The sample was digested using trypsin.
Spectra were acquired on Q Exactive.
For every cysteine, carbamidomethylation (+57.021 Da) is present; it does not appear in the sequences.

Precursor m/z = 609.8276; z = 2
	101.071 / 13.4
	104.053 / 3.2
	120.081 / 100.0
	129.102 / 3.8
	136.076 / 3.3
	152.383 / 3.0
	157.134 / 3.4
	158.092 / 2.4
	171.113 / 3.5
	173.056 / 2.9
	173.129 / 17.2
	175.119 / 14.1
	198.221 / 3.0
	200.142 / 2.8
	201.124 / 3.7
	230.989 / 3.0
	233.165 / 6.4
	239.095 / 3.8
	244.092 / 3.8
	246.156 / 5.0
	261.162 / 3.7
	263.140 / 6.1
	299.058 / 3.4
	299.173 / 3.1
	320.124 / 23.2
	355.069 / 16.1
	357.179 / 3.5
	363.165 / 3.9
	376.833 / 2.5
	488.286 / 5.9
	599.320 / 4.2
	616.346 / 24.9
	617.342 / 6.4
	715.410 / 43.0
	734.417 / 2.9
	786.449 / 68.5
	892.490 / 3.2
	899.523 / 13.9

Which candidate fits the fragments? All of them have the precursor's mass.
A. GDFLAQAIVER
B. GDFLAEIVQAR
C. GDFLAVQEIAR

C.

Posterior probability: 0.99
Peaks accounted for:
| m/z | ion |
|---|---|
| 101.071 | imm(Q) |
| 120.081 | imm(F) |
| 158.092 | y1-17 |
| 171.113 | internal AV |
| 173.056 | b2 |
| 175.119 | y1 |
| 233.165 | internal FL-28 |
| 246.156 | y2 |
| 261.162 | internal FL |
| 299.173 | internal AVQ |
| 320.124 | b3 |
| 357.179 | internal VQE |
| 488.286 | y4 |
| 599.320 | y5-17 |
| 616.346 | y5 |
| 715.410 | y6 |
| 786.449 | y7 |
| 899.523 | y8 |